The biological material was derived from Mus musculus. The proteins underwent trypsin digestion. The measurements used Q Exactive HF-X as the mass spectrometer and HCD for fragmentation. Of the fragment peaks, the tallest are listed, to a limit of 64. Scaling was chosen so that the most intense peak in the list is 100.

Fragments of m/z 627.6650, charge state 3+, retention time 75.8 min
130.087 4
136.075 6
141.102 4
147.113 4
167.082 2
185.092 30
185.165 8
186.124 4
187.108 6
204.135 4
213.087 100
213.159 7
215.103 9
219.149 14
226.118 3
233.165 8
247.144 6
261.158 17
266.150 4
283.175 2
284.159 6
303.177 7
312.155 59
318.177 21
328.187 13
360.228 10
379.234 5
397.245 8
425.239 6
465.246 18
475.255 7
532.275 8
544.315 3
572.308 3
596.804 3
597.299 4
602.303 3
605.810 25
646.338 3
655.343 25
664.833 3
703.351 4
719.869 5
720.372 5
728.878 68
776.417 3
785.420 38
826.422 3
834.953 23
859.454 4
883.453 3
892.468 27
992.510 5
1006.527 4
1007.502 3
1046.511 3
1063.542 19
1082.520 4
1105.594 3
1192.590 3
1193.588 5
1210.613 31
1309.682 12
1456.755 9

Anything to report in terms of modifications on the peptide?
None to report.

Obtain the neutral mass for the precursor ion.
Result 1879.973 Da; calc: (m/z − 1.00728) × 3.

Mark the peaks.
[(147.113, "y1+ +K"), (204.135, "y2+ +G"), (261.158, "y3+ +G"), (318.177, "y4+ +G"), (465.246, "y5+ +F"), (602.303, "y6+ +H"), (703.351, "y7+ +T"), (859.454, "y8+ +R"), (1006.527, "y9+ +F"), (1063.542, "y10+ +G"), (532.275, "y10++"), (1210.613, "y11+ +F"), (605.810, "y11++"), (1309.682, "y12+ +V"), (655.343, "y12++"), (1456.755, "y13+ +F"), (728.878, "y13++"), (785.420, "y14++ +I"), (834.953, "y15++ +V"), (892.468, "y16++ +D"), (213.087, "b2+ +PD"), (312.155, "b3+ +V"), (425.239, "b4+ +I"), (572.308, "b5+ +F"), (130.087, "y1-NH3+"), (186.124, "y2-H2O+"), (187.108, "y2-NH3+"), (1046.511, "y10-NH3+"), (1192.590, "y11-H2O+"), (1193.588, "y11-NH3+"), (596.804, "y11-H2O++"), (597.299, "y11-NH3++"), (646.338, "y12-H2O++"), (719.869, "y13-H2O++"), (720.372, "y13-NH3++"), (776.417, "y14-H2O++"), (185.092, "a2+"), (284.159, "a3+"), (397.245, "a4+"), (544.315, "a5+"), (185.165, "int. VI-CO"), (213.159, "int. VI"), (215.103, "int. DV"), (219.149, "int. FV-CO"), (247.144, "int. FV"), (328.187, "int. DVI"), (360.228, "int. VIF"), (475.255, "int. DVIF")]

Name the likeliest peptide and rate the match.
PDVIFVFGFRTHFGGGK
Reliability: firm

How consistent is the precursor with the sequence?
Error -0.1 ppm vs. calculated m/z 627.6651.